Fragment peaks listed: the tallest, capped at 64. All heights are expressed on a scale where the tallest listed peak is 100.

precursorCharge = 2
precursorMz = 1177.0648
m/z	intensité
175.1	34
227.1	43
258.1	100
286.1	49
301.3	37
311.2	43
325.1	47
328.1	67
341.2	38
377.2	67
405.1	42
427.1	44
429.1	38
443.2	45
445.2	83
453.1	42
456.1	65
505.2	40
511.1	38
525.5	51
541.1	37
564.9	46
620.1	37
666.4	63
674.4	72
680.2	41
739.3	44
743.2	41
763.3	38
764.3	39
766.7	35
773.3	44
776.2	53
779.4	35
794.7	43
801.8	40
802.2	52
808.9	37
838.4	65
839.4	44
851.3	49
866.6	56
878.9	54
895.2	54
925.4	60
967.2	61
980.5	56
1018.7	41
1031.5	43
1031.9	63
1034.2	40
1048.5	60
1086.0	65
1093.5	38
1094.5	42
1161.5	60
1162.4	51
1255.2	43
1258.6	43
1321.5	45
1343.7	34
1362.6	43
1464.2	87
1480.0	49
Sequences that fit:
1. AADFIPVNVDAM(ox)INTVTDDSTK	very likely, 90%
PTMs: oxidation on M12
Elemental formula: C100H161N25O38S
Calculated monoisotopic mass: 2352.1155 Da
Explained intensity: 13%
Backbone bonds with an ion: 6 of 21
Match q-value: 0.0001
Protein match: Thioredoxin-like fold domain-containing protein (Tery_3215, Q10ZJ0)
Precursor neutral mass: 2352.115 Da
Order taken from the database: A1-D3, I5-M12, T15-V16, T17-K22
Peaks accounted for:
- 258.1: b(3)
- 405.1: b(4)
- 666.4: y(6)
- 866.6: y(8)
- 980.5: y(9)
- 1048.5: y(19) 2+
- 1093.5: y(10)

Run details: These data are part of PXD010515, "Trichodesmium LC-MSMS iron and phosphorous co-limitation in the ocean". Sampled organism(s): Trichodesmium erythraeum IMS101. Experimental condition: strain: IMS101. The proteins had been digested by trypsin. MS instrument: Orbitrap Fusion. Fragment masses are of low resolution, good to about 0.5 m/z.